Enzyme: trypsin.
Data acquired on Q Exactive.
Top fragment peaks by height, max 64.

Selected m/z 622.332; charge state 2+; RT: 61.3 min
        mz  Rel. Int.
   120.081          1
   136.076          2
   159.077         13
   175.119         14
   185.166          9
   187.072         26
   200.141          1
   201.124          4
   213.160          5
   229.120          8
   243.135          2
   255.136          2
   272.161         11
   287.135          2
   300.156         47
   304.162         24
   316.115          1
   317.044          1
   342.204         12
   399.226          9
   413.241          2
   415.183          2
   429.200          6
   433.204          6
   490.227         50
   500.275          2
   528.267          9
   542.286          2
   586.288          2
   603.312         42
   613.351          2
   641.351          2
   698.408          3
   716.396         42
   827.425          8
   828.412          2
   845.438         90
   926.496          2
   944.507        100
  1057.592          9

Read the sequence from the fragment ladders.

The 2+ precursor at m/z 622.332 corresponds to a neutral mass of 1242.649 Da.

y ladder from the C-terminus, baseline water + proton = 19.018:
y1 175.119: +156.101 = R
y2 304.162: +129.043 = E
y3 433.204: +129.042 = E
y4 490.227: +57.023 = G
y5 603.312: +113.085 = L/I
y6 716.396: +113.084 = L/I
y7 845.438: +129.042 = E
y8 944.507: +99.069 = V
y9 1057.592: +113.085 = L/I
How far from the last y ion to MH+? 186.06 = a gap, perhaps W, or A + D, or E + G

Stepping through the b ions from the N-terminus, beginning from a proton (1.007):
b? 187.072: +186.065 = a gap, perhaps W, or A + D, or E + G
b? 300.156: +113.084 = L/I
b? 399.226: +99.070 = V
b? 528.267: +129.041 = E
b? 641.351: +113.084 = L/I

Combined: (186.065 Da)LVELLGEER. These steps give only the mass of each gap. L = Leu or Ile.

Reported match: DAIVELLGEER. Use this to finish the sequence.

DA weighs 186.064, for the gap of 186.065.
Its calculated mass is 1242.646 Da, and the precursor gives 1242.649.

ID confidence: 99%
Peak identities:
a2: 159.077
y1: 175.119
internal-IV-CO: 185.166
b2: 187.072
internal-VE-CO: 201.124
internal-IV: 213.160
internal-VE: 229.120
internal-EL: 243.135
a3: 272.161
y2-NH3: 287.135
b3: 300.156
y2: 304.162
internal-GEE: 316.115
internal-IVE: 342.204
b4: 399.226
internal-AIVE: 413.241
internal-LGEE: 429.200
y3: 433.204
y4: 490.227
a5: 500.275
b5: 528.267
y5-NH3: 586.288
y5: 603.312
b6: 641.351
y6: 716.396
y7-H2O: 827.425
y7-NH3: 828.412
y7: 845.438
y8-H2O: 926.496
y8: 944.507
y9: 1057.592